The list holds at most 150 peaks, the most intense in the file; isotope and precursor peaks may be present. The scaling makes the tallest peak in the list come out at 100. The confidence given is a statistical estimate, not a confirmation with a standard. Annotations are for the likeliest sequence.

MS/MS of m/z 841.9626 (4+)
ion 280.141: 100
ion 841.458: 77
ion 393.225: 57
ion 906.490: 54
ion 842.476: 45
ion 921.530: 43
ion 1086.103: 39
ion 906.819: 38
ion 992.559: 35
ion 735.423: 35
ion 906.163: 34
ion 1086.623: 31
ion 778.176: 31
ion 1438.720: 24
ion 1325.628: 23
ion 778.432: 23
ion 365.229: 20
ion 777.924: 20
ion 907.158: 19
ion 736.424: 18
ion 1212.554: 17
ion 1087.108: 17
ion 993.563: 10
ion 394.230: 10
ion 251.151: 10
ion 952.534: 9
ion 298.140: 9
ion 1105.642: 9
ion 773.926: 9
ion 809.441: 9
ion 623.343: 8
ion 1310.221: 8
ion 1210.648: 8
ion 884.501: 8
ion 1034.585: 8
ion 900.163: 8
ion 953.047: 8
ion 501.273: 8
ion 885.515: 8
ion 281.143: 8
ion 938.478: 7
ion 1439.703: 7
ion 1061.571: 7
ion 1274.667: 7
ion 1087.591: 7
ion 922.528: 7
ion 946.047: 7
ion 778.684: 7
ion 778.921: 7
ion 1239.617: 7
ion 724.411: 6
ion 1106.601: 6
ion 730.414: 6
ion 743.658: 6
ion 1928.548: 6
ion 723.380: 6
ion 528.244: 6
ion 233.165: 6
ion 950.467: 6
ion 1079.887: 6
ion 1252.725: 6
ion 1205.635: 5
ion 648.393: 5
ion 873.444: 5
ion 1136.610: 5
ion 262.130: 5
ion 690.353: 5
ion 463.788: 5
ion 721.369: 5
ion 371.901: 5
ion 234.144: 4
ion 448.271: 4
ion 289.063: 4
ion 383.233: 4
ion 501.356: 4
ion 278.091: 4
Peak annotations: y2 = 234.144; y4 = 448.271; y6 = 648.393; y7 = 735.423; y9 = 921.530; y10 = 992.559; y11 = 1105.642; y12 = 1252.725; y18++ = 952.534; y21++ = 1086.103; y21+++ = 724.411; y22++ = 1136.610; y24++ = 1274.667; y25++ = 1310.221; y26+++ = 906.163; y30++++ = 777.924; internal AAH = 280.141; internal PAE = 298.140; internal LAAH = 393.225; internal AAH M+1 = 281.143; internal LAAH M+1 = 394.230; y7 M+1 = 736.424; y30++++ M+1 = 778.176; y30++++ M+2 = 778.432; y30++++ M+3 = 778.684; y26+++ M+1 = 906.490; y26+++ M+2 = 906.819; y26+++ M+3 = 907.158; y9 M+1 = 922.528; y10 M+1 = 993.563
Rank 1: [Acetyl]-TLAAHLPAEFTPAVHASLDKFLASVSTVLTSK
P(correct): 90%
Calculated mass: 3363.8078 Da; Error: +4.0 ppm; Matched intensity: 57%; From protein: Hemoglobin subunit alpha (HBA1, P69905); Residues: 109-140; Organism: Homo sapiens; Measured neutral mass: 3363.821 Da

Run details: The biological source of the sample is Homo sapiens. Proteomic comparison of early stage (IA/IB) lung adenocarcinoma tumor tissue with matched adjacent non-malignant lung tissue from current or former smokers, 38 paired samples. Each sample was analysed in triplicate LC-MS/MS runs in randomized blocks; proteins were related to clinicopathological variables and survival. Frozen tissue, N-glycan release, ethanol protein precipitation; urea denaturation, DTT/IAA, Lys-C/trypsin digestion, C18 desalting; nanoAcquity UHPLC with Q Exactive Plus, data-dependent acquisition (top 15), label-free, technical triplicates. Sample details: material: lung tissue; clinical group: adjacent non-malignant lung tissue; method: nanoLC-MS/MS, Q Exactive Plus, data-dependent, label-free. Fragmented using HCD.